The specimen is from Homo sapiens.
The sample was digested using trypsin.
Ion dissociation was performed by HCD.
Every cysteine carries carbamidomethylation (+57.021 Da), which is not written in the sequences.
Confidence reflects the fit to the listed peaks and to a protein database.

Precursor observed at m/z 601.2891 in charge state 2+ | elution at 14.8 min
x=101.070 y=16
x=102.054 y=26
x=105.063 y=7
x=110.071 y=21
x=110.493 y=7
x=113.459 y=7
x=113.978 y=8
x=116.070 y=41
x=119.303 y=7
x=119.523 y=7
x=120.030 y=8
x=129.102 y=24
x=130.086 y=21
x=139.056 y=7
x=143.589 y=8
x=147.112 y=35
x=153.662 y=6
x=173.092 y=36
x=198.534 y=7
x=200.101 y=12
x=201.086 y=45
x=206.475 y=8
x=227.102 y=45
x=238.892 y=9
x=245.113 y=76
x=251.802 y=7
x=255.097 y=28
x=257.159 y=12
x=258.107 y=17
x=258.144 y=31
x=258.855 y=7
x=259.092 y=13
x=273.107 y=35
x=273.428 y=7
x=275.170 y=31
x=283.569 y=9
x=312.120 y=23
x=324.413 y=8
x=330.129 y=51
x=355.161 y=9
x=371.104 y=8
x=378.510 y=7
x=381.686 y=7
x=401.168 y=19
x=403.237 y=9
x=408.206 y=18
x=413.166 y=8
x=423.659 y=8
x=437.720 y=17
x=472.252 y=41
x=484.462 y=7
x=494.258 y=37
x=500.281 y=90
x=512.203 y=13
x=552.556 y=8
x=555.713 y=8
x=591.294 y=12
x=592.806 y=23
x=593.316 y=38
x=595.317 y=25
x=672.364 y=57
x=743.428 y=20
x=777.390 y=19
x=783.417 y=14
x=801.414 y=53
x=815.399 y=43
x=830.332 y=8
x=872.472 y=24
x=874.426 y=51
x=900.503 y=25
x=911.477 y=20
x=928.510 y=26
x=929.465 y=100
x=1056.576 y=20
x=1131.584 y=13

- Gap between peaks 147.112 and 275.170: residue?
  Peak-to-peak difference 128.058; matches glutamine (Q), residue mass 128.059.

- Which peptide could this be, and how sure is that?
  [Acetyl]-TEGAEATPGAQK
P(correct): 0.99

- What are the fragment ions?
  929.47 is y10, 500.28 is y5, 245.11 is a2, 672.36 is y7, 801.41 is y8, 330.13 is b3, 201.09 is internal-AE, 116.07 is a1, 173.09 is internal-AT, 147.11 is y1, 273.11 is b2, 258.14 is y2-NH3, 275.17 is y2, 255.10 is b2-H2O, 102.05 is immonium E, 129.10 is y1-H2O, 312.12 is b3-H2O, 130.09 is y1-NH3, 401.17 is b4, 258.11 is internal-EGA, 101.07 is immonium Q, 512.20 is b5-H2O, 200.10 is internal-AQ, 257.16 is y2-H2O